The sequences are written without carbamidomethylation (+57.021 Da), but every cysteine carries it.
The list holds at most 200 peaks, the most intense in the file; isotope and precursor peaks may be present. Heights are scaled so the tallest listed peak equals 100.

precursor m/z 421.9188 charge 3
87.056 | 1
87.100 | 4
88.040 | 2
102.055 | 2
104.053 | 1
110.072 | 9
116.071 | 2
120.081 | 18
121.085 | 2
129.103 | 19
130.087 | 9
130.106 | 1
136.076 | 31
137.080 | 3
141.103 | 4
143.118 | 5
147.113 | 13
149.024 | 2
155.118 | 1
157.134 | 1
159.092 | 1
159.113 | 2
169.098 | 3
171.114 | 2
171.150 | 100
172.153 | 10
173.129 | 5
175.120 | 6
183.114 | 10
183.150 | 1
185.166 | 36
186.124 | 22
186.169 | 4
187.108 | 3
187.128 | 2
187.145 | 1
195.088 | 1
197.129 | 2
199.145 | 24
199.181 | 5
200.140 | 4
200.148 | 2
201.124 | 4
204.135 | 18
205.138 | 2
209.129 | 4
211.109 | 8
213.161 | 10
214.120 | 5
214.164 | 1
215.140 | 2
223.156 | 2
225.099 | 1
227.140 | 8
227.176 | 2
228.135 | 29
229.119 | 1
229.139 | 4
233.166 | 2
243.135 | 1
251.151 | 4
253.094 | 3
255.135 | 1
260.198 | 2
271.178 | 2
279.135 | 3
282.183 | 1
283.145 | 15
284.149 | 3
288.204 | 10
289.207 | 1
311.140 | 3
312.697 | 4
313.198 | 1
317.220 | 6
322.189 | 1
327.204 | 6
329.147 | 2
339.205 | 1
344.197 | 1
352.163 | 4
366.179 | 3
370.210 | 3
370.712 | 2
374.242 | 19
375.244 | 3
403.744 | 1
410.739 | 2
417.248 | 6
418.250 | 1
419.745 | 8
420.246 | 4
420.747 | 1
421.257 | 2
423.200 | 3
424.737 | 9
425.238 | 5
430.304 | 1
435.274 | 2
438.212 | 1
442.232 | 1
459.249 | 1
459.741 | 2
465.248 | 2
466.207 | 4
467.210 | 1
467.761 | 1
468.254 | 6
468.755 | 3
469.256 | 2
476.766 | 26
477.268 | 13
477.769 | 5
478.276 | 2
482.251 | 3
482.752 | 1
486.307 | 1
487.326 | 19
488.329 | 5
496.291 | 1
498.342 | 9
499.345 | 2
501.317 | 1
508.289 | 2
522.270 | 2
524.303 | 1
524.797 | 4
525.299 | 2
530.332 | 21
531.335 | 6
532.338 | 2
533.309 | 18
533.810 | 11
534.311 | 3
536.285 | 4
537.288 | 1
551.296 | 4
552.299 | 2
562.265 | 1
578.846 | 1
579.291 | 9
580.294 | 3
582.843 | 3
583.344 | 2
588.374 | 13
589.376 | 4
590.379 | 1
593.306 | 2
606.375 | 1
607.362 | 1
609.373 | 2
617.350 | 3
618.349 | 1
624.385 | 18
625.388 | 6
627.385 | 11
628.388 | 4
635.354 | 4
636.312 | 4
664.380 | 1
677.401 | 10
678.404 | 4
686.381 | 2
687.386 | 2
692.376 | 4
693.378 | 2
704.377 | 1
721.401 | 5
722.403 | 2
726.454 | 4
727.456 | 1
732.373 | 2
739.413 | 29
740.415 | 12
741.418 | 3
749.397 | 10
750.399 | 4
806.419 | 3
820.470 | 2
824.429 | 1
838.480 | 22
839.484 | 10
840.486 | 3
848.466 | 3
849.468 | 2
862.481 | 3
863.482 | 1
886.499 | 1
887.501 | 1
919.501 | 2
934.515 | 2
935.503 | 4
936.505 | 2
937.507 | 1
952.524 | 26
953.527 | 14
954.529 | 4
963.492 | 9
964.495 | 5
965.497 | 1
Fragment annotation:
m/z 147.113: y1
m/z 204.135: y2
m/z 317.220: y3
m/z 159.113: y3^2
m/z 374.242: y4
m/z 487.326: y5
m/z 624.385: y6
m/z 312.697: y6^2
m/z 739.413: y7
m/z 370.210: y7^2
m/z 838.480: y8
m/z 419.745: y8^2
m/z 952.524: y9
m/z 476.766: y9^2
m/z 533.309: y10^2
m/z 582.843: y11^2
m/z 199.145: b2
m/z 129.103: y1-H2O
m/z 130.087: y1-NH3
m/z 186.124: y2-H2O
m/z 187.108: y2-NH3
m/z 607.362: y6-NH3
m/z 721.401: y7-H2O
m/z 820.470: y8-H2O
m/z 410.739: y8-H2O^2
m/z 934.515: y9-H2O
m/z 935.503: y9-NH3
m/z 467.761: y9-H2O^2
m/z 468.254: y9-NH3^2
m/z 524.303: y10-H2O^2
m/z 524.797: y10-NH3^2
m/z 171.150: a2
m/z 143.118: LG-CO internal
m/z 171.114: LG internal
m/z 185.166: VI-CO internal
m/z 200.140: IN-CO internal
m/z 213.161: VI internal
m/z 214.120: NV internal
m/z 223.156: HL-CO internal
m/z 225.099: DH-CO internal
m/z 228.135: IN internal
m/z 251.151: HL internal
m/z 253.094: DH internal
m/z 327.204: VIN internal
m/z 329.147: NVD internal
m/z 352.163: VDH internal
m/z 366.179: DHL internal
m/z 421.257: HLGL internal
m/z 423.200: DHLG internal
m/z 442.232: INVD internal
m/z 465.248: VDHL internal
m/z 466.207: NVDH internal
m/z 87.056: Imm-N
m/z 88.040: Imm-D
m/z 110.072: Imm-H
m/z 130.106: y1-H2O iso1
m/z 172.153: a2 iso1
m/z 186.169: VI-CO internal iso1
m/z 187.128: y2-H2O iso1
m/z 200.148: b2 iso1
m/z 205.138: y2 iso1
m/z 214.164: VI internal iso1
m/z 229.139: IN internal iso1
m/z 313.198: y6^2 iso1
m/z 370.712: y7^2 iso1
m/z 375.244: y4 iso1
m/z 420.246: y8^2 iso1
m/z 420.747: y8^2 iso2
m/z 467.210: NVDH internal iso1
m/z 468.755: y9-NH3^2 iso1
m/z 469.256: y9-NH3^2 iso2
m/z 477.268: y9^2 iso1
m/z 477.769: y9^2 iso2
m/z 488.329: y5 iso1
m/z 525.299: y10-NH3^2 iso1
m/z 533.810: y10^2 iso1
m/z 534.311: y10^2 iso2
m/z 583.344: y11^2 iso1
m/z 625.388: y6 iso1
m/z 722.403: y7-H2O iso1
m/z 740.415: y7 iso1
m/z 741.418: y7 iso2
m/z 839.484: y8 iso1
m/z 840.486: y8 iso2
m/z 936.505: y9-NH3 iso1
m/z 937.507: y9-NH3 iso2
m/z 953.527: y9 iso1
m/z 954.529: y9 iso2
Proposed sequence: VVINVDHLGLGK
Posterior probability: 0.99
Mods: none
Chemical formula: C57H98N16O16
Precursor mass error: -0.1 ppm
Intensity explained: 63%
Cleavages seen: 11 of 11
Order not fixed by the main ion series: none

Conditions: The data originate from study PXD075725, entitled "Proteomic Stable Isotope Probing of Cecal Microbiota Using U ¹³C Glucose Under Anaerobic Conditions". Sample conditions: organism: mouse cecal microbiota; treatment: 100% U-13C glucose labelling; medium: deoxygenated M9 medium with 0.3 g/L sodium thioglycolate; setting: anaerobic incubation. Proteolytic enzyme: trypsin. The instrument was Orbitrap Fusion Lumos, and the fragmentation method was HCD.